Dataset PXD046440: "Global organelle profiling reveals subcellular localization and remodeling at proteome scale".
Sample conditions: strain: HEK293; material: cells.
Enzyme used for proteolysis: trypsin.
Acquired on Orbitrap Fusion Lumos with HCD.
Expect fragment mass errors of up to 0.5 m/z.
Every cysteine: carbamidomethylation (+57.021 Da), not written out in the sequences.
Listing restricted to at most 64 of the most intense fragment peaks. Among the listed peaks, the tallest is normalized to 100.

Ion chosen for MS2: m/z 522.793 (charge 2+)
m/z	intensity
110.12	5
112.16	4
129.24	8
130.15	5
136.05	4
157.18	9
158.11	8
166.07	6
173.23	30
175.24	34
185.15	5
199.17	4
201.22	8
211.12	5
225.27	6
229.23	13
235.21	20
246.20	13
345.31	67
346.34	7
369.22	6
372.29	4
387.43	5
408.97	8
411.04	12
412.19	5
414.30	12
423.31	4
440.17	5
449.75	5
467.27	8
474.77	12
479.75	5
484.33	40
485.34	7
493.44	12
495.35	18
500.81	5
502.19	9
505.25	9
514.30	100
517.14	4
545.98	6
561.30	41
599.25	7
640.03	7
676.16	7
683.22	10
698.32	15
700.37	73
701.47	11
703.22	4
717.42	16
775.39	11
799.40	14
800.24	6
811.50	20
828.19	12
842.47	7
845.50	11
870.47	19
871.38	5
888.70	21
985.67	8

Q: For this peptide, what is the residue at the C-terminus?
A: It is arginine (R).

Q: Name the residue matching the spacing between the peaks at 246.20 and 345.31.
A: Here the gap is 99.11, a match for valine (V) with its residue mass of 99.07.

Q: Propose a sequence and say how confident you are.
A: RLVDTDVAR
Posterior probability: 0.99
Close rivals: none

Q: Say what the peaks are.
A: y1 (175.24), y2 (246.20), y3 (345.31), y5 (561.30), y7 (775.39), b3 (369.22), b4 (484.33), b6 (700.37), b7 (799.40), b8 (870.47), y1-H2O (157.18), y2-NH3 (229.23), b4-NH3 (467.27), a1 (129.24), a8 (842.47), b4+i (485.34), b6+i (701.47), b7+i (800.24)

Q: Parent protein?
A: Exonuclease 1 (EXO1, Q9UQ84, Homo sapiens), residues 549 to 557.